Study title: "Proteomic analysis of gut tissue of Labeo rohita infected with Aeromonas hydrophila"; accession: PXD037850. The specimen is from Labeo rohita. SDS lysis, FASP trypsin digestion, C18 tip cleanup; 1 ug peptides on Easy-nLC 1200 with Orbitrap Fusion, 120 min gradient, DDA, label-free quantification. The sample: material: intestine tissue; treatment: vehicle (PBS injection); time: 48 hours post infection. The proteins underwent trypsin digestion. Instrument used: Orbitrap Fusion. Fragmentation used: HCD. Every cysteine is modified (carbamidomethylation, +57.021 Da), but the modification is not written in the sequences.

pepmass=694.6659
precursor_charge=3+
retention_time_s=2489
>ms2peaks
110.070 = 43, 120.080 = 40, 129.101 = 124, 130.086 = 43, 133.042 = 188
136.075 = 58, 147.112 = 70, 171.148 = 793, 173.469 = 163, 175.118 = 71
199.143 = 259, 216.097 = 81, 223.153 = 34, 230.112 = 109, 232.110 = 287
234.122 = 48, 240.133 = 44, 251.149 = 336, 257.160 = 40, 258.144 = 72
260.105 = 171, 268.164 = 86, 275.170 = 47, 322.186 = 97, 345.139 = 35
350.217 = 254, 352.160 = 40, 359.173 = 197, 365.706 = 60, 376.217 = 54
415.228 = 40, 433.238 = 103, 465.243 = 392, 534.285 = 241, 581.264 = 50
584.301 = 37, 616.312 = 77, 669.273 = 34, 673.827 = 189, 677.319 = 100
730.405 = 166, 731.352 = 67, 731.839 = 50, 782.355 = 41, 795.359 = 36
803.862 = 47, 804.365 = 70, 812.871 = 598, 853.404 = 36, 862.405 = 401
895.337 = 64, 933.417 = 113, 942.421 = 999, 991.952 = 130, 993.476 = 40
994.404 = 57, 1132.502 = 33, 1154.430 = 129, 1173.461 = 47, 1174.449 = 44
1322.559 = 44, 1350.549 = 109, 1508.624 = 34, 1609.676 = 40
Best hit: VVCVYDDRESEPVTGTQK (prob. 0.99)
PTMs: only the fixed ones
Chemical formula: C87H140N24O33S
Calculated mass: 2080.9735 Da
Error: +1.1 ppm
Bonds covered: 12 of 17
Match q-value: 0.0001
Order taken from the database: Y5-D6, R8-E11, P12-V13
Fragment assignments: y1 = 147.112, y2 = 275.170, y3 = 376.217, y4 = 433.238, y5 = 534.285, y7 = 730.405, y7 2+ = 365.706, y11 2+ = 616.312, y12 2+ = 673.827, y14 2+ = 812.871, y15 2+ = 862.405, y16 2+ = 942.421, y17 2+ = 991.952, b2 = 199.143, b3 = 359.173, y1-H2O = 129.101, y1-NH3 = 130.086, y2-H2O = 257.160, y2-NH3 = 258.144, y4-H2O = 415.228, y14-H2O 2+ = 803.862, y14-NH3 2+ = 804.365, y15-H2O 2+ = 853.404, y16-H2O 2+ = 933.417, a2 = 171.148, TQ internal = 230.112, VC-CO internal = 232.110, VC internal = 260.105, PVTGTQ internal = 584.301, imm. C(cam) = 133.042, imm. Y = 136.075